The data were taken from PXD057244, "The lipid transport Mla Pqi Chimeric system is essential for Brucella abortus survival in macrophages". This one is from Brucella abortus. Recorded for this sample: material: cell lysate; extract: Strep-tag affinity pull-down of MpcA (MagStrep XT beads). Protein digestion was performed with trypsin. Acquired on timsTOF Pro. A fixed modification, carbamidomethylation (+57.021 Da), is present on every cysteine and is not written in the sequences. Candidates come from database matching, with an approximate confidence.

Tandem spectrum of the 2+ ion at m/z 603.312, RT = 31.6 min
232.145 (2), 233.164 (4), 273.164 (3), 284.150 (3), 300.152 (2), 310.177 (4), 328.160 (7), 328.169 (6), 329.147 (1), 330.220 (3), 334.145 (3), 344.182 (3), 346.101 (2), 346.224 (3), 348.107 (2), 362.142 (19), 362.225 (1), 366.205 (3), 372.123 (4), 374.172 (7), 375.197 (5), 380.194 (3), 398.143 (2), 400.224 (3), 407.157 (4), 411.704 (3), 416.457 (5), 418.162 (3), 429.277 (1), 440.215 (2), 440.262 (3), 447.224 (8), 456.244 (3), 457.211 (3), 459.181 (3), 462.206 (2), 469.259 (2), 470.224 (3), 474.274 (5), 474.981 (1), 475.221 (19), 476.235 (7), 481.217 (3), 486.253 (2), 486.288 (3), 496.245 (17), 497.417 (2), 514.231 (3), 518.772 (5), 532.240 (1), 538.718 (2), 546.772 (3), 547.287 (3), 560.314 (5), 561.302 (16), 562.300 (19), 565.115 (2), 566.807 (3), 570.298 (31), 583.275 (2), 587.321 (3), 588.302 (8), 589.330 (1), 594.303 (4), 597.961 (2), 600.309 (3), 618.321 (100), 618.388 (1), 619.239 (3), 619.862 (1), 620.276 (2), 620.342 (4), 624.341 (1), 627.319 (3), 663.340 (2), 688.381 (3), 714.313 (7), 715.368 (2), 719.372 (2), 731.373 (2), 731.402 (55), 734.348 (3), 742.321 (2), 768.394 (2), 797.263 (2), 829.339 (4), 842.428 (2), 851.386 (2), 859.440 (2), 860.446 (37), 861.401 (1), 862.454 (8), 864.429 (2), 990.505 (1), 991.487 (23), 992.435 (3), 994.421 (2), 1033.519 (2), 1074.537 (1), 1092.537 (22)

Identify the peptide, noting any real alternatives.
ITMELGSVEAR [0.99]

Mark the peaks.
375.197 y3, 474.274 y4, 561.302 y5, 618.321 y6, 731.402 y7, 366.205 y7(2+), 860.446 y8, 991.487 y9, 496.245 y9(2+), 1092.537 y10, 546.772 y10(2+), 475.221 b4, 588.302 b5, 600.309 y6-H2O, 842.428 y8-H2O, 1074.537 y10-H2O, 328.169 b3-H2O, 457.211 b4-H2O, 570.298 b5-H2O, 627.319 b6-H2O, 447.224 a4, 560.314 a5, 594.303 precursor-H2O(2+), 300.152 internal ELG, 374.172 internal MEL